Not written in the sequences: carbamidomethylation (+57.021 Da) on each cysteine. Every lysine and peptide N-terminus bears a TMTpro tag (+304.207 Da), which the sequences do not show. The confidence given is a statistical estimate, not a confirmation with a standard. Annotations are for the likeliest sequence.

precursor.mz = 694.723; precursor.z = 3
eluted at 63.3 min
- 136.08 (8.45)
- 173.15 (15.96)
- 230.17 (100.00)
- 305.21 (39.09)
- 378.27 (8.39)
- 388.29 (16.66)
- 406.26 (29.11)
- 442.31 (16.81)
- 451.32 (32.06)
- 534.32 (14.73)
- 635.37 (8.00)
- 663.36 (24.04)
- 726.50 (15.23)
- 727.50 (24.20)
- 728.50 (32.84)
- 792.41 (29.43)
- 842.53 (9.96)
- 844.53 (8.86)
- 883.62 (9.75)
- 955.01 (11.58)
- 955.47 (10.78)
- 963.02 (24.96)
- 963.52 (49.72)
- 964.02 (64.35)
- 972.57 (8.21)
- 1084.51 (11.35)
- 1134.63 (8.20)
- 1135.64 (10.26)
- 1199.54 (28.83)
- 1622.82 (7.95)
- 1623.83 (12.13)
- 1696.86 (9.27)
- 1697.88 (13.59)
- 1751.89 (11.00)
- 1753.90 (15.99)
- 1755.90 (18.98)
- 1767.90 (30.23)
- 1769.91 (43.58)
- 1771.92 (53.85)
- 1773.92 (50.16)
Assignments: y1 +K 451.32, y2 +K 883.62, y2(2+) 442.31, b1 +T 406.26, b2 +Q 534.32, b3 +E 663.36, b4 +E 792.41, b5 +Y 955.47, b6 +E 1084.51, b7 +D 1199.54, a1 378.27, a3 635.37, immonium Y 136.08, intact tag 305.21
Proposed peptide: TQEEYEDKK
Estimated probability: 0.99
Mods: only the fixed ones | Elemental formula: C73[13C]21H151N15[15N]6O30 | Matched intensity: 29% | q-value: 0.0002 | Protein match: Versican core protein (VCAN, P13611) | Organism: Homo sapiens

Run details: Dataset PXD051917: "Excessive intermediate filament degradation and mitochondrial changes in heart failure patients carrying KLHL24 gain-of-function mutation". Organism of origin: Homo sapiens. Proteins were proteolysed with trypsin. Mass spectrometer Orbitrap Exploris 480, fragmentation HCD.